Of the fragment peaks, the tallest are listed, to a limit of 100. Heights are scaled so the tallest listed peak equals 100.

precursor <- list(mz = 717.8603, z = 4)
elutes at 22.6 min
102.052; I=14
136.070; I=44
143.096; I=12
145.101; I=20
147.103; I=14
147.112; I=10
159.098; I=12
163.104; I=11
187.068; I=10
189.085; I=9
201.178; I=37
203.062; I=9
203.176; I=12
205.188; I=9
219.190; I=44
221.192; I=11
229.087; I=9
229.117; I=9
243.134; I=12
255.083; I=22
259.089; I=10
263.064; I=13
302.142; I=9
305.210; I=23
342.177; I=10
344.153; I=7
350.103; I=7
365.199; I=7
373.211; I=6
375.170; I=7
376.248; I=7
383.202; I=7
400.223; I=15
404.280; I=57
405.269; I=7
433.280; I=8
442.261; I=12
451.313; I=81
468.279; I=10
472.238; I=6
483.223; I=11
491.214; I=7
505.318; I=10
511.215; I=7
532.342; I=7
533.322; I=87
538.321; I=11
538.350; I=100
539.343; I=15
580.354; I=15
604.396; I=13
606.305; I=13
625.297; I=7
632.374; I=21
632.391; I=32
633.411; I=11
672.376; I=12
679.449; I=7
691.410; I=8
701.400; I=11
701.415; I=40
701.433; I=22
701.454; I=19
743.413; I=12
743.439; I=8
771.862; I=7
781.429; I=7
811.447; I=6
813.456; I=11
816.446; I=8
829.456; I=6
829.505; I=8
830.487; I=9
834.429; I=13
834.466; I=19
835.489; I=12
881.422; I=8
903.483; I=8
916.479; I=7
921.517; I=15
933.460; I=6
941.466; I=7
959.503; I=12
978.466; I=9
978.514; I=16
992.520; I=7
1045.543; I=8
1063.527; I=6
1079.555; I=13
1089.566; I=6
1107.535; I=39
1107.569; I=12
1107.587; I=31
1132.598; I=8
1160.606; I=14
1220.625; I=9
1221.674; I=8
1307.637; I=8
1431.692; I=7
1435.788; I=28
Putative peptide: [+304.2054]-VEVSDSGELNNLM[+15.9949]DSEQYSK[+304.2054]
Probability: 99%
Mods: an iTRAQ 8-plex tag on the N-terminus, oxidation on M13 and an iTRAQ 8-plex tag on K20; Chemical formula: C106[13C]14H194N30[15N]2O46S; Monoisotopic mass: 2867.3956 Da; Precursor error: +5.7 ppm; Intensity explained: 39%; Backbone bonds with an ion: 12 of 19; Source protein: Glycine cleavage system H protein (Ahy_A04g020187, A0A445DHE6); Location: 127-146; Measured neutral mass: 2867.412 Da
Peak assignments:
ion	m/z
y_2	538.350
b_2	533.322
y_1	451.313
b_1	404.280
y_3	701.415
b_8	1107.535
b_3	632.391
intact tag	305.210
b_5	834.466
b_7	978.514
a_8	1079.555
a_3	604.396
int(LNN)	342.177
b_9	1220.625
y_6	1045.543
y_12(2+)	881.422
b_5-18	816.446
b_6-18	903.483
int(M[+15.9949]DS)	350.103
int(NLM[+15.9949])	375.170
b_11-17	1431.692
y_4-18	811.447
y_4	829.456

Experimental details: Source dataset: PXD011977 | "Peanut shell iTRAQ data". Taxonomy: Arachis hypogaea. Sample conditions: run type: fraction series; material: shell; extract: high-pH reversed-phase peptide fraction; itraq channels: mixed treatment conditions. Digestion enzyme: trypsin. Mass spectrometer used: TripleTOF 5600.